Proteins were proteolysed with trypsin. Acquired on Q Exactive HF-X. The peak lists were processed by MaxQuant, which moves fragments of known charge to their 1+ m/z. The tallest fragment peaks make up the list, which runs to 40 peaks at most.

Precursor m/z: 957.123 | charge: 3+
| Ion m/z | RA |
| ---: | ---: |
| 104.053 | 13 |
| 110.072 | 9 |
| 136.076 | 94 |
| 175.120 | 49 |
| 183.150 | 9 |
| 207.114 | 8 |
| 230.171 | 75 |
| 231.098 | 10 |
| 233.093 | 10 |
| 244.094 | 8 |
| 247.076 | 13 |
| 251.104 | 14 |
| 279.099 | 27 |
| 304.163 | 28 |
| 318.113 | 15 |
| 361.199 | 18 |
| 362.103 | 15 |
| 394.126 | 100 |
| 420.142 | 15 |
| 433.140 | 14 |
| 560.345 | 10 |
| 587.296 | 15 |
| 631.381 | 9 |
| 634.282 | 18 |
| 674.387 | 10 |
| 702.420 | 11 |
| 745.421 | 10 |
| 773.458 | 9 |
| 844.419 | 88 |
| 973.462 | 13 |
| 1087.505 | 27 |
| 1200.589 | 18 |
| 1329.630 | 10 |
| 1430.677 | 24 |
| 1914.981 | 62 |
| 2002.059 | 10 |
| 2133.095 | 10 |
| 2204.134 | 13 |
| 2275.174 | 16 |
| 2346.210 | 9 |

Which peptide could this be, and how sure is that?
* YDDMAAAMK[+229.1629]NVTELNEPLSNEER, 0.99

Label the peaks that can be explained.
immonium M 104.053 | immonium Y 136.076 | y1+ 175.120 | tag ion 230.171 | internal TE 231.098 | internal NE 244.094 | internal DM 247.076 | a2+ 251.104 | b2+ 279.099 | y2+ 304.163 | internal DMA 318.113 | internal DDM 362.103 | b3+ 394.126 | internal DDMA 433.140 | internal AMK[+229.1629] 560.345 | internal AAMK[+229.1629] 631.381 | y5+ 634.282 | internal AMK[+229.1629]N 674.387 | internal MK[+229.1629]NV 702.420 | y7+ 844.419 | y8+ 973.462 | y9+ 1087.505 | y10+ 1200.589 | y11+ 1329.630 | y12+ 1430.677